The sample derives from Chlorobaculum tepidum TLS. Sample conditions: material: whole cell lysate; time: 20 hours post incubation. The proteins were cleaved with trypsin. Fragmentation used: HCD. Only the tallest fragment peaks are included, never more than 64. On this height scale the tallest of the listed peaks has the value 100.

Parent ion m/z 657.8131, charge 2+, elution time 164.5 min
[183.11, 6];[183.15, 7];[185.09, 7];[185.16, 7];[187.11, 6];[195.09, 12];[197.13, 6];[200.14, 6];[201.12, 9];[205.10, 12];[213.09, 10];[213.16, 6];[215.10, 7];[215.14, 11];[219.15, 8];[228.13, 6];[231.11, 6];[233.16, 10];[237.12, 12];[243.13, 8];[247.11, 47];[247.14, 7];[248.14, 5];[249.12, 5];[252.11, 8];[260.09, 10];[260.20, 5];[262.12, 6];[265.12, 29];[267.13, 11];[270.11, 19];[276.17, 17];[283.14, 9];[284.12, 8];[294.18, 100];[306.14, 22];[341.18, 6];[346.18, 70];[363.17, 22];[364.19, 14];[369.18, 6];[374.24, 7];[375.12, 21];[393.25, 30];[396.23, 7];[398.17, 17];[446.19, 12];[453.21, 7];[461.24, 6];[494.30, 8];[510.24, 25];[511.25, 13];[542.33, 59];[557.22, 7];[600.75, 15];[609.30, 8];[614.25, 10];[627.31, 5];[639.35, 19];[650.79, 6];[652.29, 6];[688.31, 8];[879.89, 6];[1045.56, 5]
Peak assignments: 249.12 is y2-H2O | 260.09 is b3 | 267.13 is y2 | 306.14 is y3-H2O | 375.12 is b4 | 453.21 is y4-H2O | 510.24 is y5-H2O | 557.22 is b6-H2O | 609.30 is y6-H2O | 627.31 is y6 | 688.31 is b7
Candidate peptides:
1. SGDDVTLVGFGTF (medium)
Neutral mass: 1313.612 Da